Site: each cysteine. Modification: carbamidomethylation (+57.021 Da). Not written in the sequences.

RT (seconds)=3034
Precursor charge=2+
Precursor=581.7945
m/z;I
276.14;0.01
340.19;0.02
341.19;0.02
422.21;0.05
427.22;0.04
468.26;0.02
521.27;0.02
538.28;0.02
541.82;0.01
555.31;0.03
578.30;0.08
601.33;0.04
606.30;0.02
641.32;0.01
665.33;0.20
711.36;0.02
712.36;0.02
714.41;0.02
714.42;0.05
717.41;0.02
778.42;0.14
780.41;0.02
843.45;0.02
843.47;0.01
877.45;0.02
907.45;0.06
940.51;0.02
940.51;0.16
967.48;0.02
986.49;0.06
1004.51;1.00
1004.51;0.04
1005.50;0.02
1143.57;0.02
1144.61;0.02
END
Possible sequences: {"SAPELSGVQM[Oxidation]K": "secure"}
Mods: oxidation on M10
Elemental formula: C48H83N13O18S
Calculated monoisotopic mass: 1161.5700 Da
Precursor mass error: +3.8 ppm
Matched intensity: 82%
Cleavages seen: 8 of 10
Protein: Capsid and scaffold protein (A0A6M4B771)
Peak labels: y2-H2O 276.14 | y3 422.21 | int(PELS) 427.22 | y4 521.27 | y10++ 538.28 | y5 578.30 | y6-CH4SO 601.33 | y6 665.33 | y7-CH4SO 714.42 | y7 778.42 | y8 907.45 | y9-CH4SO 940.51 | y9-H2O 986.49 | y9 1004.51

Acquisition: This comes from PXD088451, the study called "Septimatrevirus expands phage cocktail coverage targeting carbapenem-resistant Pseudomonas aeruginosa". Proteins extracted in SDT buffer at 95°C, FASP digestion with trypsin, peptides extracted with formic acid/acetonitrile into PEG-preloaded vials; nanoLC (RSLC, 2-column, 108 min) DDA on timsTOF HT. Proteolytic enzyme: trypsin. These spectra were measured on timsTOF HT.